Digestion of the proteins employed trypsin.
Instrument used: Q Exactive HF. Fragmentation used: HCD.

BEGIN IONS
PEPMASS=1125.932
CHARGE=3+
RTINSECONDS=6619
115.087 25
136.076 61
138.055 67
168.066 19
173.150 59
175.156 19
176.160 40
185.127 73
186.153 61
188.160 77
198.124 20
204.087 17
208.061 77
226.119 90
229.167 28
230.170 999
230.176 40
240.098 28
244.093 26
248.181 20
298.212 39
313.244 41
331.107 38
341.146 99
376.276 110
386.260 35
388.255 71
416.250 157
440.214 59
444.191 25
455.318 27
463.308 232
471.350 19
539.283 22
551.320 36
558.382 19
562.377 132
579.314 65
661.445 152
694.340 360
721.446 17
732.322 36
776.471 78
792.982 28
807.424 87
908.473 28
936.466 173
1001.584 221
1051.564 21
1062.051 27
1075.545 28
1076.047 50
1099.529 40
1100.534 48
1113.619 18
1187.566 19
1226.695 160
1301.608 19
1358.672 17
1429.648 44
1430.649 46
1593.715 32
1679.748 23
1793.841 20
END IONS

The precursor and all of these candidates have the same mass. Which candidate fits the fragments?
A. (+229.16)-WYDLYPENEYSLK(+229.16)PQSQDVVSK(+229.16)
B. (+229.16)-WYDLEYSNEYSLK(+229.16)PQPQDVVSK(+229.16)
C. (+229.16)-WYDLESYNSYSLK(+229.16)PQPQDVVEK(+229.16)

Which one? B, (+229.16)-WYDLEYSNEYSLK(+229.16)PQPQDVVSK(+229.16). Matched b and y ions stand at 9 for A, 16 for B and 6 for C.

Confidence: 99%
Matched peaks: 136.076 -> imm Y, 198.124 -> int. PQ-CO, 226.119 -> int. PQ, 230.170 -> intact tag, 244.093 -> int. NE, 341.146 -> int. PQD, 376.276 -> y1, 388.255 -> a1, 416.250 -> b1, 440.214 -> int. PQDV, 455.318 -> int. K(+229.16)P, 463.308 -> y2, 471.350 -> int. LK(+229.16), 539.283 -> int. PQDVV, 551.320 -> a2, 558.382 -> int. SLK(+229.16), 562.377 -> y3, 579.314 -> b2, 661.445 -> y4, 694.340 -> b3, 721.446 -> int. YSLK(+229.16), 776.471 -> y5, 807.424 -> b4, 908.473 -> a5, 936.466 -> b5, 1001.584 -> y7, 1075.545 -> b13^2+, 1076.047 -> b13^2+ M+1, 1099.529 -> b6, 1100.534 -> b6 M+1, 1226.695 -> y9, 1429.648 -> b9, 1430.649 -> b9 M+1, 1679.748 -> b11